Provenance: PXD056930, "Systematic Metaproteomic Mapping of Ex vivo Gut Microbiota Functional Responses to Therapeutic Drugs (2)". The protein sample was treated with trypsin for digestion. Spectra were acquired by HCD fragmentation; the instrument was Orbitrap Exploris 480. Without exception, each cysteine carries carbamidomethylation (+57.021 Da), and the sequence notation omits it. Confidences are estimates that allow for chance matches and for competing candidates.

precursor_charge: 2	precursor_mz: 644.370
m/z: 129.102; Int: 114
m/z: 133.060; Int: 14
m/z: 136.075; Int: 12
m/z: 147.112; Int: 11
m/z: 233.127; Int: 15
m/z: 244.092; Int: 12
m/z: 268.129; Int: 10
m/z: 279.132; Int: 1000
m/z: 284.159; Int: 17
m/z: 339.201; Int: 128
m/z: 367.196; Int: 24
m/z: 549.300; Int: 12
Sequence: SPVILAGTPGTFK
Conf.: 0.90
Mods: none; Share of listed intensity explained: 11%; Bond coverage: 3 of 12; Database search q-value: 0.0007
Annotated peaks: 147.112 = y1; 549.300 = y5; 284.159 = b3; 129.102 = y1-H2O